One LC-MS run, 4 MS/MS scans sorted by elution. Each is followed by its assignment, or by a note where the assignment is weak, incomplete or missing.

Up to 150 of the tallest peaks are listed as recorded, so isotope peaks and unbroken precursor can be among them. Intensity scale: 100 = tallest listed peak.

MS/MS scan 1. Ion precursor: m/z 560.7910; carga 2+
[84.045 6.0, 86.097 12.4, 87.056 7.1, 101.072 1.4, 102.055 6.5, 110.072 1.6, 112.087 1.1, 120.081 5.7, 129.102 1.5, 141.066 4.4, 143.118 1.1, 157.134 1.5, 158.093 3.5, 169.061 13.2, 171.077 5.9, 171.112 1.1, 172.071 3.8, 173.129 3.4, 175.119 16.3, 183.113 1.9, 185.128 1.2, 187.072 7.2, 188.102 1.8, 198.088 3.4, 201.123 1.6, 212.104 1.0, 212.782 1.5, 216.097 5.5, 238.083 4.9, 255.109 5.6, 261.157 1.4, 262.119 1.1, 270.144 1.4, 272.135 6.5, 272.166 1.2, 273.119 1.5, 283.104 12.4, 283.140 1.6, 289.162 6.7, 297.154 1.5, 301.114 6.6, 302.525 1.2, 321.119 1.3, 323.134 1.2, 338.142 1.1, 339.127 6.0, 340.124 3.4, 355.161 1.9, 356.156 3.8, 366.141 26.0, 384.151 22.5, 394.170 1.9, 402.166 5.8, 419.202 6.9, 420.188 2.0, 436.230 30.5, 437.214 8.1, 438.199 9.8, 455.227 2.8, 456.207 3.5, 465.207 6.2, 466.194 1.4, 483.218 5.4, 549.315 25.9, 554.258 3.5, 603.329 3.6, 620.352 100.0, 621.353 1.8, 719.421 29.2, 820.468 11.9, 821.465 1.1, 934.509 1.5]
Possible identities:
1. EGNTVAIFNR: 99%
Intensity explained: 77%
Interpreted peaks: 84.045 is Imm-E-H2O; 86.097 is Imm-L/I; 87.056 is Imm-N; 102.055 is a1; 112.087 is Imm-R-NH3; 120.081 is Imm-F; 143.118 is int. VA-CO; 157.134 is int. AI-CO; 158.093 is y1-NH3; 169.061 is b2-H2O; 171.112 is int. VA; 172.071 is int. GN; 173.129 is int. TV-CO; 175.119 is y1; 183.113 is int. TV-H2O; 185.128 is int. AI; 187.072 is b2; 188.102 is int. NT-CO; 198.088 is int. NT-H2O; 201.123 is int. TV; 216.097 is int. NT; 261.157 is int. IF; 262.119 is int. FN; 272.135 is y2-NH3; 273.119 is a3; 283.104 is b3-H2O; 289.162 is y2; 301.114 is b3; 384.151 is b4-H2O; 402.166 is b4; 419.202 is y3-NH3; 436.230 is y3; 483.218 is b5-H2O; 549.315 is y4; 554.258 is b6-H2O; 603.329 is y5-NH3; 620.352 is y5; 621.353 is y5 M+1; 719.421 is y6; 820.468 is y7; 821.465 is y7 M+1; 934.509 is y8

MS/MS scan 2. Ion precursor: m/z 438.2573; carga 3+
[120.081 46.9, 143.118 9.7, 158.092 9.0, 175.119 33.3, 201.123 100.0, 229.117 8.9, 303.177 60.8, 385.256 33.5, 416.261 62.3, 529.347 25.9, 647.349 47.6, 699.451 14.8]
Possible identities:
1. LTGNEVGLLLGAR: 90%
Intensity explained: 70%
Interpreted peaks: 158.092 is y1-NH3; 175.119 is y1; 201.123 is int. EV-CO; 229.117 is int. EV; 303.177 is y3; 416.261 is y4; 529.347 is y5; 699.451 is y7

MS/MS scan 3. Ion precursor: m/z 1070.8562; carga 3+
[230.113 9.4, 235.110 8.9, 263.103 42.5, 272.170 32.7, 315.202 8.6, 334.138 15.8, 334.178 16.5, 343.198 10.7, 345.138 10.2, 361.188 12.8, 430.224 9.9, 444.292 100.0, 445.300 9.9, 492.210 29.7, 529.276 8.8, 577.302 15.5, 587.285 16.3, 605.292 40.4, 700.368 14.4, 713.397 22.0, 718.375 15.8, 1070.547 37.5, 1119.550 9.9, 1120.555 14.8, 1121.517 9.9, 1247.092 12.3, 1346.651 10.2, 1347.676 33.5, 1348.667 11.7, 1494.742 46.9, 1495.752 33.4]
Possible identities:
1. FDATGILFAGDDVTDEDAM(ox)RVLEPGDLGVR: 45%
2. FDATGILFAGDDVTDEDAM(ox)RVLQPGDLGVR isolated at M+1: 15%
The evidence is split between these peptides.
Interpreted peaks (first sequence): 230.113 is int. ATG; 235.110 is a2; 263.103 is b2; 334.138 is b3; 343.198 is int. ATGI; 345.138 is int. DATG; 444.292 is y4; 445.300 is y4 M+1; 492.210 is b5; 577.302 is a6; 587.285 is b6-H2O; 605.292 is b6; 700.368 is b7-H2O; 713.397 is y7; 718.375 is b7; 1247.092 is y23++

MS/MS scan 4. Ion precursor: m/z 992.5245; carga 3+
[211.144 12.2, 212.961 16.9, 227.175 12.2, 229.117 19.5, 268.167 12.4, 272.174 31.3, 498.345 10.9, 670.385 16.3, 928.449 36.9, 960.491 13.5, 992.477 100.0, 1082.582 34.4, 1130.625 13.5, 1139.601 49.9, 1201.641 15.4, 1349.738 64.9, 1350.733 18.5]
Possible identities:
1. ATELGPSSLGSVIDEGLPLGPTVDGDLLPR: 60%
Interpreted peaks: 211.144 is int. LP; 227.175 is int. LL; 229.117 is int. ID; 268.167 is int. LGP; 272.174 is y2; 498.345 is y4; 670.385 is y6; 1082.582 is y10; 1139.601 is y11; 1349.738 is y13; 1350.733 is y13 M+1

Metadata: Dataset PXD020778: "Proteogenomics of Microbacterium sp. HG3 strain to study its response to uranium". Organism(s): Microbacterium sp. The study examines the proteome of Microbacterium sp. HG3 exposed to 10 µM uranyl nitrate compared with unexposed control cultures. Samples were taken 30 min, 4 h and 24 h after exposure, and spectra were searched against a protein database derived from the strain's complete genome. Protease used: trypsin. The peptides were measured on Q Exactive HF.